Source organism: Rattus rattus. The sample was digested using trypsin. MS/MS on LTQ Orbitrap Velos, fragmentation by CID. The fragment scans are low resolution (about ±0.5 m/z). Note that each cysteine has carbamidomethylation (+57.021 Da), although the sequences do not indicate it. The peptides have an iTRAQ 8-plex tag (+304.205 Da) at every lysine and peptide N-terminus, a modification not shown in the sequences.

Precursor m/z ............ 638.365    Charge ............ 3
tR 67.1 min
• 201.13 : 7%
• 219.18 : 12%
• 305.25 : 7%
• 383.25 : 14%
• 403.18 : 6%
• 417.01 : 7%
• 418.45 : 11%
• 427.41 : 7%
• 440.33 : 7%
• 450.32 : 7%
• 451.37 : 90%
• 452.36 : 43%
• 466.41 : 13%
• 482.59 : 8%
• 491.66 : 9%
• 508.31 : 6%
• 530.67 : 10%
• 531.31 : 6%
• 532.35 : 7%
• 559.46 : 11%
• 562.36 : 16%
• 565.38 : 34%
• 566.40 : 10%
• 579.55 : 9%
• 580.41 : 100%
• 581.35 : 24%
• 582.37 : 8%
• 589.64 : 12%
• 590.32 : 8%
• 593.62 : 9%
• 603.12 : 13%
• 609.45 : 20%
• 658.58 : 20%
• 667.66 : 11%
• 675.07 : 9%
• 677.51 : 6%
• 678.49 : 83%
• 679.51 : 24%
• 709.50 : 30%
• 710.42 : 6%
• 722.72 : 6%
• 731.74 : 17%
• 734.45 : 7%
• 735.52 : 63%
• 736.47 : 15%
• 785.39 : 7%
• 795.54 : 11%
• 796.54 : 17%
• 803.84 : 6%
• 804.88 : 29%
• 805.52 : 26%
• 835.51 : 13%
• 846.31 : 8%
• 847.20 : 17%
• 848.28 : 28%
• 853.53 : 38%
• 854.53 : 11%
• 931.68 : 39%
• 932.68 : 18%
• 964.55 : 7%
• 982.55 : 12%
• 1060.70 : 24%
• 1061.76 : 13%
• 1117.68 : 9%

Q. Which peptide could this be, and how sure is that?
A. FLLGPVEGSEEK
Assignment confidence: 99%
Other contenders: nothing close

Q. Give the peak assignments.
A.
427.41,y5^2
451.37,y1
466.41,b6^2
532.35,y7-18^2
559.46,b8^2
562.36,y2-18
565.38,b2
566.40,b2 iso1
580.41,y2
581.35,y2 iso1
603.12,b9^2
609.45,y9-18^2
658.58,b10-18^2
667.66,b10^2
675.07,y10^2
678.49,b3
679.51,b3 iso1
709.50,y3
710.42,y3 iso1
735.52,b4
736.47,b4 iso1
796.54,y4
835.51,y5-18
853.53,y5
854.53,y5 iso1
931.68,b6
932.68,b6 iso1
964.55,y6-18
982.55,y6
1060.70,b7
1061.76,b7 iso1
1117.68,b8

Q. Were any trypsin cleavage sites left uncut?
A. None were missed.

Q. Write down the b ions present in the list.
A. b2, b3, b4, b6, b7, b8, b9 and b10.

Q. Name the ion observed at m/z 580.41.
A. At m/z 580.41 the ion is y2, which denotes the last 2 residues (EK), charge 1+.